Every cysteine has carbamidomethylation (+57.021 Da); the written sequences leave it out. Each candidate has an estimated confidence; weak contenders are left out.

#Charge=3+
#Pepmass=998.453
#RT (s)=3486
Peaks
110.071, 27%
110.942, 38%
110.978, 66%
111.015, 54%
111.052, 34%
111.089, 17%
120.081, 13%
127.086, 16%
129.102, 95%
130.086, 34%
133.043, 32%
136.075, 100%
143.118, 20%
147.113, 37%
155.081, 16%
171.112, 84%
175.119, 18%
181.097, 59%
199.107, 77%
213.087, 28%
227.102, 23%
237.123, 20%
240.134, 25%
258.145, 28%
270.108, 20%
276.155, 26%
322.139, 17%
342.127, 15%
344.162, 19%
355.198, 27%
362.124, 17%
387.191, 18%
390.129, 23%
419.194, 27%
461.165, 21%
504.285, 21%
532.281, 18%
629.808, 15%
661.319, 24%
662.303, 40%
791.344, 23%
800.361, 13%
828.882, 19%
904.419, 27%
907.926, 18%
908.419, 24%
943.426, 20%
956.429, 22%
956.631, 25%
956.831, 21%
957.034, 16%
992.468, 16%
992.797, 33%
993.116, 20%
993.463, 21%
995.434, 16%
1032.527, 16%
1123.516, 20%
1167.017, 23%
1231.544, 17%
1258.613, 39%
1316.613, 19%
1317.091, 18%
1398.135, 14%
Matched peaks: 147.11 y1 +K; 276.16 y2 +E; 662.30 y6; 791.34 y7 +E; 904.42 y8 +L; 1032.53 y9 +K; 1258.61 y11 +PE; 629.81 y11²⁺; 800.36 y14²⁺ +PDE; 828.88 y15²⁺ +G; 907.93 y17²⁺ +GT; 943.43 y18²⁺ +A; 1123.52 y21²⁺ +SCI; 1167.02 y22²⁺ +S; 1231.54 y23²⁺ +E; 1316.61 y25²⁺ +GL; 1398.14 y26²⁺ +Y; 199.11 b2 +PT; 419.19 b4 +YG; 532.28 b5 +L; 661.32 b6 +E; 995.43 b9 +SSC; 129.10 y1-H2O; 130.09 y1-NH3; 258.15 y2-H2O; 387.19 y3-H2O; 181.10 b2-H2O; 344.16 b3-H2O; 171.11 a2; 504.29 a5; 992.47 precursor-H2O³⁺; 992.80 precursor-NH3³⁺; 127.09 int. GP-CO; 155.08 int. GP; 213.09 int. PD; 227.10 int. EP; 270.11 int. GPD; 322.14 int. TYG; 342.13 int. PDE; 355.20 int. PEK; 133.04 imm C(cam); 136.08 imm Y
Interpretation: PTYGLESSCIAGTGPDEPEKLEGAEEEK
Probability correct: 99%
Modifications: only the fixed ones; Explained intensity: 69%; Bond coverage: 18 of 27; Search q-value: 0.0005; Taxon: Homo sapiens; Specificity: one end was not made by the enzyme

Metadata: Biological source: Homo sapiens. Structural study of the recombinant 13-subunit human PBAF chromatin remodeling complex bound to an in vitro acetylated nucleosome in the ADP-BeF3 state. Cross-linking mass spectrometry of the PBAF-nucleosome complex supported cryo-EM model building; the three runs are repeat injections of one cross-linked sample. The sample: strain: Expi293F; material: purified recombinant PBAF complex bound to acetylated nucleosome; treatment: DSS cross-linking with ADP-BeF3. Digestion: trypsin. Recorded with HCD fragmentation (instrument: Q Exactive).